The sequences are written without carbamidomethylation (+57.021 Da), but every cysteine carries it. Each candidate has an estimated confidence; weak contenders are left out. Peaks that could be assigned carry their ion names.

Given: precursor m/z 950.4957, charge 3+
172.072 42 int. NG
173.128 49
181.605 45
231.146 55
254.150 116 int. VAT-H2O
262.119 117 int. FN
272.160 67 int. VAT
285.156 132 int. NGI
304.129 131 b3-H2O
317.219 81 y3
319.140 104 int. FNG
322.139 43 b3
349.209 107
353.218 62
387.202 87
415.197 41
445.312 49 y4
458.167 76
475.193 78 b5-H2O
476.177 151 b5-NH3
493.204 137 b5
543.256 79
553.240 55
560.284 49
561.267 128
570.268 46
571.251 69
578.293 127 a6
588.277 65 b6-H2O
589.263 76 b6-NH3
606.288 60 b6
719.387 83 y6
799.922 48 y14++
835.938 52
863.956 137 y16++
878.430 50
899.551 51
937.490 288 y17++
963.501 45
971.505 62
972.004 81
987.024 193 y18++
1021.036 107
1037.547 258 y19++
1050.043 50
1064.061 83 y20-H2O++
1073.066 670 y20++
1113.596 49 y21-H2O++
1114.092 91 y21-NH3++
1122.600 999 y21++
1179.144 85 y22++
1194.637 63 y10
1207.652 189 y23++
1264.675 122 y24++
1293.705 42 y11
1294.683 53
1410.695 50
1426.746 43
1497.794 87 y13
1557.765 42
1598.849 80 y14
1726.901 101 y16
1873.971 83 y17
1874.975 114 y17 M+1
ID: SSFNGIVATVFGATGFVGRYVCNKLGK
Estimated probability: 0.99
Mods: only the fixed ones; Elemental formula: C129H201N35O36S; Order taken from the database: S1-F3, G12-A13, G15-F16, G18-V21, C22-N23, L25-K27

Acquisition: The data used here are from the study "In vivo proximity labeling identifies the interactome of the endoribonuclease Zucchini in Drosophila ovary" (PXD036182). The sample originates from Drosophila melanogaster. Recorded for this sample: material: ovary; genotype: transgenic Zucchini-TurboID; treatment: bait: Zucchini-TurboID; extract: streptavidin-enriched biotinylated peptides. Digested with trypsin. Instrument: Orbitrap Eclipse, HCD.